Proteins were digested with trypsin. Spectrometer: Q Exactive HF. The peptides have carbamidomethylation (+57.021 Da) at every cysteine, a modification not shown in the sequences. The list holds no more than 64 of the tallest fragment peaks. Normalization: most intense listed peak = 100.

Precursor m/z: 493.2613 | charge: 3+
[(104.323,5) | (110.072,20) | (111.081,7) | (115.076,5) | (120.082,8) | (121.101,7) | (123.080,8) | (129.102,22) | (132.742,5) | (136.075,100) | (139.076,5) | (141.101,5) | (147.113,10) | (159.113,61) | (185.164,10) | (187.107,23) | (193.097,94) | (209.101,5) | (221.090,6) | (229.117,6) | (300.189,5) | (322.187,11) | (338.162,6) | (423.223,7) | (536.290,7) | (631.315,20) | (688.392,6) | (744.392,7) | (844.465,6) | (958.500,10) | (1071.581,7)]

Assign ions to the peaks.
y1 147.113
y3 423.223
y5 631.315
y6 744.392
y8 958.500
y9 1071.581
y9++ 536.290
b2 221.090
y1-H2O 129.102
a2 193.097
int. SV-CO 159.113
int. SV 187.107
int. HA 209.101
int. LD 229.117
int. SVL 300.189
int. IHA 322.187
Imm-H 110.072
Imm-F 120.082
Imm-Y 136.075

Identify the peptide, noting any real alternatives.
GYSVLDVIHAFEK, very high

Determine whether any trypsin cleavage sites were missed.
No, none.